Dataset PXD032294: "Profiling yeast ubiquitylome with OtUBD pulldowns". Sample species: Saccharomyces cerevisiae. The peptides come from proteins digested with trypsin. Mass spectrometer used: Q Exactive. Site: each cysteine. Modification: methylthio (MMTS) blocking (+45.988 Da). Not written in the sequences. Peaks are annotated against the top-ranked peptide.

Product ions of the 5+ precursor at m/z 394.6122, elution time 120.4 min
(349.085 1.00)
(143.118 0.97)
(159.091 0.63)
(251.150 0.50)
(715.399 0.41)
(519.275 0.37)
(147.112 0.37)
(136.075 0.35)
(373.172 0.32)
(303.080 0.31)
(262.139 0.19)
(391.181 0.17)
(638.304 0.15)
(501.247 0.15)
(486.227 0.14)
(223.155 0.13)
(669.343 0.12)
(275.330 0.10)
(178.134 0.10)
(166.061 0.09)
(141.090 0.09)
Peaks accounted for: y1 (147.112), y2 (262.139), y3 (391.181), y4 (519.275), y6 (715.399), y3-H2O (373.172), a2 (143.118), internal LH-CO (223.155), internal LH (251.150), internal LHYS (501.247), Imm-Y (136.075), Imm-W (159.091)
Candidate sequences:
* GILHYSLHWFPVKEDK, strong
Mods: none
Precursor error: -0.6 ppm
Share of listed intensity explained: 68%
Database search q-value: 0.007
Measured neutral mass: 1968.025 Da